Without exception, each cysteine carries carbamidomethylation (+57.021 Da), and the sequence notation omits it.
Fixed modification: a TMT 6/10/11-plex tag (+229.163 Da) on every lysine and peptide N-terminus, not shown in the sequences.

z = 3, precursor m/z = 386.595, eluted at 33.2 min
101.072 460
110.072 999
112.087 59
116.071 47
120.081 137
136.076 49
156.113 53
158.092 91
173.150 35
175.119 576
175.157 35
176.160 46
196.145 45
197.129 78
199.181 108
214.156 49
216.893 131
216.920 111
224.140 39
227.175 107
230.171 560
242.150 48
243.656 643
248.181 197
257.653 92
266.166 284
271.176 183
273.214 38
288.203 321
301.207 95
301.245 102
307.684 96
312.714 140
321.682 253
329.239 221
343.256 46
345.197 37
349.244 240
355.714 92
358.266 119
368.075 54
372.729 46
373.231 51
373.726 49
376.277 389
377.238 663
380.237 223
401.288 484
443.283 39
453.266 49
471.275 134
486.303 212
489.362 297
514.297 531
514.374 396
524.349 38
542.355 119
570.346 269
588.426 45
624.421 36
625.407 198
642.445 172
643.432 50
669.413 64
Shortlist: {"GPSVVLK": 0.90}
Calculated monoisotopic mass: 1156.7585 Da | Cleavages seen: 4 of 6 | Measured neutral mass: 1156.763 Da | Order not shown by the fragments: G1-S3
Peak identities:
101.072 460 ?
110.072 999 ?
112.087 59 ?
116.071 47 ?
120.081 137 ?
136.076 49 ?
156.113 53 ?
158.092 91 ?
173.150 35 ?
175.119 576 ?
175.157 35 ?
176.160 46 ?
196.145 45 ?
197.129 78 ?
199.181 108 ?
214.156 49 ?
216.893 131 ?
216.920 111 ?
224.140 39 ?
227.175 107 ?
230.171 560 cleaved tag
242.150 48 ?
243.656 643 ?
248.181 197 ?
257.653 92 ?
266.166 284 ?
271.176 183 ?
273.214 38 ?
288.203 321 ?
301.207 95 ?
301.245 102 ?
307.684 96 ?
312.714 140 ?
321.682 253 ?
329.239 221 ?
343.256 46 ?
345.197 37 ?
349.244 240 ?
355.714 92 ?
358.266 119 y1-18
368.075 54 ?
372.729 46 ?
373.231 51 ?
373.726 49 ?
376.277 389 y1
377.238 663 ?
380.237 223 ?
401.288 484 ?
443.283 39 a3
453.266 49 b3-18
471.275 134 b3
486.303 212 ?
489.362 297 y2
514.297 531 ?
514.374 396 ?
524.349 38 ?
542.355 119 ?
570.346 269 b4
588.426 45 y3
624.421 36 ?
625.407 198 ?
642.445 172 ?
643.432 50 ?
669.413 64 b5

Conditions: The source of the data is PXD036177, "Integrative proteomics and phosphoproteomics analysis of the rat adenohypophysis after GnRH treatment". In terms of species, the sample is from Rattus norvegicus. Sample details: material: adenohypophysis; multiplexed conditions: negative control and GnRH (gonadorelin) treated. Digestion: trypsin. The spectra come from Q Exactive HF, and fragmentation was by HCD.